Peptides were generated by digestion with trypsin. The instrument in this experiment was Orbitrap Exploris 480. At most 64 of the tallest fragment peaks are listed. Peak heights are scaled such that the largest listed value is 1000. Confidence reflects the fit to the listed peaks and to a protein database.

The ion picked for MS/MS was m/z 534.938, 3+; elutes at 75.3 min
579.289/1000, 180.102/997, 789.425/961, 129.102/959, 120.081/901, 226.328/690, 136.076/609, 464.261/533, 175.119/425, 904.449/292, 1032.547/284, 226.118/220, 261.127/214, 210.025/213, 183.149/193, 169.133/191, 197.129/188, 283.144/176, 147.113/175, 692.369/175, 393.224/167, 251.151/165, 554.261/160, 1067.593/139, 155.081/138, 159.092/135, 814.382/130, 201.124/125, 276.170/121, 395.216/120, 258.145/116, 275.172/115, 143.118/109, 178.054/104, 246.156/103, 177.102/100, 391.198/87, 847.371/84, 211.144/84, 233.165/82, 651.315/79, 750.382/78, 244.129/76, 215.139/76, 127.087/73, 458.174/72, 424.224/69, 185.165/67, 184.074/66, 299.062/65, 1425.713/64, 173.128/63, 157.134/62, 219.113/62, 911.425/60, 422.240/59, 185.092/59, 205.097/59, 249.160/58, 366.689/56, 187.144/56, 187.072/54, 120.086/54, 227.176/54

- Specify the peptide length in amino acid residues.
  Length: 13 residues.

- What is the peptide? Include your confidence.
  LM(ox)YFKDPLDAFAR
Confidence: 99%

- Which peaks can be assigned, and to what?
  * 175.119 = y(1)
* 246.156 = y(2)
* 393.224 = y(3)
* 464.261 = y(4)
* 579.289 = y(5)
* 692.369 = y(6)
* 789.425 = y(7)
* 395.216 = y(7)++
* 904.449 = y(8)
* 1032.547 = y(9)
* 261.127 = b(2)
* 814.382 = b(6)
* 911.425 = b(7)
* 1425.713 = y(12)-CH4SO
* 197.129 = b(2)-CH4SO
* 750.382 = b(6)-CH4SO
* 183.149 = int. PL-CO
* 187.072 = int. DA
* 211.144 = int. PL
* 219.113 = int. AF
* 244.129 = int. KD
* 276.170 = int. FK
* 391.198 = int. FKD
* 458.174 = int. M(ox)YF
* 554.261 = int. YFKD
* 120.081 = imm. F
* 136.076 = imm. Y

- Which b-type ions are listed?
  b2, b6 and b7.

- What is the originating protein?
  ArfGAP with dual PH domains 1 (Adap1, A0A8I5ZRW6), residues 332 to 344 (other genes whose proteins hold it: 2).